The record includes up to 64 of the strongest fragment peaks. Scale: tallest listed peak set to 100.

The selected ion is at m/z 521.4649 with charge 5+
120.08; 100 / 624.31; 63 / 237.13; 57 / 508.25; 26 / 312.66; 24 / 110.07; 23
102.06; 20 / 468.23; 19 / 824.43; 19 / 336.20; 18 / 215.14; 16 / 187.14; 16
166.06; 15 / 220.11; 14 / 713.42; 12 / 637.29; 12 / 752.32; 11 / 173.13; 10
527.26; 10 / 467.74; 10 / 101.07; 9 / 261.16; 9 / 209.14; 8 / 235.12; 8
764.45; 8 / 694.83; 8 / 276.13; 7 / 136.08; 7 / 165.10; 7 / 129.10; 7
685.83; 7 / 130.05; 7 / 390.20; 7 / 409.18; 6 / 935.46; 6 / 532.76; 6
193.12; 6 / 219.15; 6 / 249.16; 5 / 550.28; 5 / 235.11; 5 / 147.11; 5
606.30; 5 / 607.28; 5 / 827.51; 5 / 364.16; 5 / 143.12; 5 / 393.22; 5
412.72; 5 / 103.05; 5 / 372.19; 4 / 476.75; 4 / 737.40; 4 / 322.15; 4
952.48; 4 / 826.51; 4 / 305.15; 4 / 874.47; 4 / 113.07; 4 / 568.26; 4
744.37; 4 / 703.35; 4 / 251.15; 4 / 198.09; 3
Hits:
  VHVGDEDFVHLRVFQSLPHENK with an M+1 precursor [0.75]
  VHVGDEDFVHLRVFQ(deam)SLPHENK [0.10]
  VHVGDEDFVHLR(cit)VFQSLPHENK [0.05]
Protein match: Cystatin-B (CSTB, P04080)
Protein positions: 57-78
Species: Homo sapiens
Assignments for the leading candidate:
imm(Q) 101.07
imm(E) 102.06
imm(H) 110.07
imm(F) 120.08
y1-H2O 129.10
y1 147.11
a2 209.14
internal-PH 235.12
b2 237.13
internal-HL 251.15
y2 261.16
internal-FQ 276.13
y5++ 312.66
b3 336.20
internal-PHE 364.16
y3-H2O 372.19
y3 390.20
b4 393.22
internal-HVGD 409.18
y7++ 412.72
y8-H2O++ 467.74
y8-NH3++ 468.23
y8++ 476.75
b5 508.25
y4 527.26
y9++ 550.28
b10++ 568.26
y5-H2O 606.30
y5-NH3 607.28
y5 624.31
b6 637.29
y6 737.40
b7 752.32
y7 824.43
y8-NH3 935.46
y8 952.48

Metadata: Derived from Homo sapiens. The sample: material: saliva; clinical group: healthy; fraction: 8. Digestion of the proteins employed trypsin. Fragmentation technique: HCD.